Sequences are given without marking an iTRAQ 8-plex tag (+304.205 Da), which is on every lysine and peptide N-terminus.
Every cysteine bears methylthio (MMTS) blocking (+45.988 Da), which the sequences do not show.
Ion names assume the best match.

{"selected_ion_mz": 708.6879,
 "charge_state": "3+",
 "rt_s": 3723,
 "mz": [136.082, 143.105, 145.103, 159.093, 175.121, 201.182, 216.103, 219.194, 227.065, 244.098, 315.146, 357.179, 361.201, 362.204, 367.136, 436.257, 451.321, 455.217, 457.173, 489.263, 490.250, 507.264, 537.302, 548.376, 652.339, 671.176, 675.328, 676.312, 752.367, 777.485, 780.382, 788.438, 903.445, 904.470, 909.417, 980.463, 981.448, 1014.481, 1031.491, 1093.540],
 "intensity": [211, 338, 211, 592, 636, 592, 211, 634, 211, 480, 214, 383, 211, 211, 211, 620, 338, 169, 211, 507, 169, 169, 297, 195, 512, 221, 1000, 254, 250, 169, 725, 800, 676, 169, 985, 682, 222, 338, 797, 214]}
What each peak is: y1 at 175.121, y2 at 361.201, y3 at 489.263, y4 at 675.328, y6 at 903.445, y7 at 1031.491, b1 at 436.257, b2 at 537.302, b3 at 652.339, b4 at 780.382, b5 at 909.417, b6 at 980.463, b7 at 1093.540, y7-NH3 at 1014.481, internal WQ at 315.146, internal IQD at 357.179, imm(W) at 159.093
Putative peptide: MTDQEAIQDLWQWR, very high
Modified residues: only the fixed ones; Calculated monoisotopic mass: 2123.0413 Da; Bond coverage: 12 of 13; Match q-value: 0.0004; Protein match: Nucleophosmin (NPM1, P06748); Taxon: Homo sapiens; Residues the ladder does not order: D9-L10

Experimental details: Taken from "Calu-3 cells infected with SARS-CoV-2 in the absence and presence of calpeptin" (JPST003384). Organism: Homo sapiens. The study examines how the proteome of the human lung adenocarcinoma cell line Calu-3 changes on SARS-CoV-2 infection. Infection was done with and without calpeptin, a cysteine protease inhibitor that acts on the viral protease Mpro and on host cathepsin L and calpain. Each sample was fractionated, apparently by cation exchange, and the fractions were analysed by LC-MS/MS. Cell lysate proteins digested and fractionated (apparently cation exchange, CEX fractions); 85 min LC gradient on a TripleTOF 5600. Sample conditions: strain: Calu-3; material: cells. The protease here was trypsin. Instrument = TripleTOF 5600.